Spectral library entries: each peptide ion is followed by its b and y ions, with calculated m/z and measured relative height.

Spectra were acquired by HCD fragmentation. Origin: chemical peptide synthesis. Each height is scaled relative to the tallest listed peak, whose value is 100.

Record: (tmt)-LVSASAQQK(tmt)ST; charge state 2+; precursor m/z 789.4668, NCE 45
343.2543 100 b1
442.3227 40 b2
529.3547 30 b3
564.3555 12 y3
600.3918 17 b4
686.4216 2 b9^2+
687.4238 20 b5
692.4140 6 y4
758.4610 9 b6
820.4726 2 y5
886.5195 7 b7
891.5097 2 y6
978.5417 2 y7
1014.5781 2 b8
1136.6108 2 y9

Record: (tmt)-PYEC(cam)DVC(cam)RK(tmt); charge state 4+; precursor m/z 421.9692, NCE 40
346.7074 15 y3^2+
376.2757 100 y1
396.2416 97 y4^2+
453.7551 24 y5^2+
490.2863 39 b2
533.7704 39 y6^2+
598.2917 27 y7^2+
619.3289 9 b3
679.8234 6 y8^2+
894.3865 7 b5

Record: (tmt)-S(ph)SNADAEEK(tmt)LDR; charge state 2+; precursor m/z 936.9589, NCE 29
175.1190 100 y1
290.1459 4 y2
397.1686 19 b1
403.2299 6 y3
484.2006 2 b2
545.3087 12 y7^2+
598.2435 7 b3
669.2806 6 b4
695.3622 3 y10^2+
738.8782 23 y11^2+
760.4879 19 y4
784.3076 34 b5
849.9030 16 b11^2+
889.5305 19 y5
984.3873 6 b7
1018.5731 3 y6
1089.6101 59 y7
1113.4299 4 b8
1204.6371 7 y8
1275.6742 5 y9
1389.7172 5 y10
1476.7491 10 y11
1583.7719 3 b10
1698.7988 9 b11

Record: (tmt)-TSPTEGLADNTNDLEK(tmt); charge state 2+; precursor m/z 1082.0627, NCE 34
331.2179 41 b1
376.2757 97 y1
418.2499 76 b2
505.3183 32 y2
616.3503 15 b4
618.4024 100 y3
733.4293 21 y4
745.3929 49 b5
802.4144 24 b6
847.4723 23 y5
873.4414 10 y14^2+
915.4985 29 b7
948.5200 17 y6
986.5356 21 b8
1062.5629 65 y7
1101.5625 59 b9
1177.5898 29 y8
1248.6270 35 y9
1418.7324 45 y11
1545.7230 35 b13
1745.8755 15 y14

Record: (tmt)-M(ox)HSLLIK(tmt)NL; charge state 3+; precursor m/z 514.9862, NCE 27
132.1019 2 y1
246.1448 9 y2
257.6359 14 b2^2+
301.1519 56 b3^2+
357.6939 82 b4^2+
358.7470 4 y4^2+
377.2056 2 b1
414.2360 100 b5^2+
415.2891 6 y5^2+
470.7780 17 b6^2+
514.2645 6 b2
601.2966 10 b3
603.4027 86 y3
649.4070 24 b7^2+
706.4284 3 b8^2+
714.3806 14 b4
716.4868 57 y4
827.4647 14 b5
829.5709 34 y5
942.6549 6 y6

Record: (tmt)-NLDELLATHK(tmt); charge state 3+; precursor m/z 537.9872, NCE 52
257.1710 25 y2^2+
307.6948 3 y3^2+
343.2133 2 y4^2+
344.2131 41 b1
376.2757 74 y1
456.2974 1 y6^2+
457.2972 23 b2
513.3347 18 y2
572.3242 100 b3
614.3823 6 y3
685.4194 3 y4
701.3668 66 b4
814.4508 12 b5
927.5349 2 b6

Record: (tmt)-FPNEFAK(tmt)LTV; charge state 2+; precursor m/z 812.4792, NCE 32
377.2386 100 b1
474.2914 2 b2
588.3343 3 b3
624.3635 10 y9^2+
646.8738 30 b7^2+
689.4759 8 y4
703.4158 33 b8^2+
717.3769 11 b4
753.9397 25 b9^2+
760.5130 9 y5
864.4453 4 b5
907.5814 11 y6
935.4824 4 b6
1036.6240 3 y7
1150.6670 3 y8
1247.7197 59 y9

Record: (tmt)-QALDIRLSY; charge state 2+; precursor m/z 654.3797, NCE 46
182.0812 13 y1
269.1132 10 y2
358.2288 44 b1
382.1973 2 y3
429.2659 45 b2
463.7847 4 b6^2+
538.2984 6 y4
542.3500 21 b3
651.3824 65 y5
657.3769 100 b4
766.4094 2 y6
770.4610 9 b5
950.5306 2 y8

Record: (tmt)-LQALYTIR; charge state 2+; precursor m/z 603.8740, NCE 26
175.1190 100 y1
288.2030 9 y2
343.2543 44 b1
389.2507 7 y3
471.3128 16 b2
542.3500 17 b3
655.4340 42 b4
665.3981 9 y5
736.4352 22 y6
818.4974 39 b5
864.4938 58 y7
919.5450 57 b6
1032.6292 43 b7